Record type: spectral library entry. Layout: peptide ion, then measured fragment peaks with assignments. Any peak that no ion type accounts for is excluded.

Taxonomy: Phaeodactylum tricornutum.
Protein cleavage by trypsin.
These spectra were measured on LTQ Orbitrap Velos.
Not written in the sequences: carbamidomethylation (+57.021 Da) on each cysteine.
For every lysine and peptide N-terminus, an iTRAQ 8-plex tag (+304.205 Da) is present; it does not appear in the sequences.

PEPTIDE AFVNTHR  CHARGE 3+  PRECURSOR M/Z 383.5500
175.119 11 y1
207.117 6 y3²⁺
264.138 12 y4²⁺
305.210 7 whole tag
312.178 13 y2
313.672 13 y5²⁺
376.248 78 b1
377.546 7 prec-H2O³⁺
377.879 21 prec-NH3³⁺
387.207 10 y6²⁺
413.226 27 y3
495.321 11 a2
509.255 6 y4-H2O
510.242 13 y4-NH3
523.316 100 b2
527.268 98 y4
622.386 14 b3
626.336 28 y5
736.424 6 b4
773.405 6 y6
Estimated confidence: 99%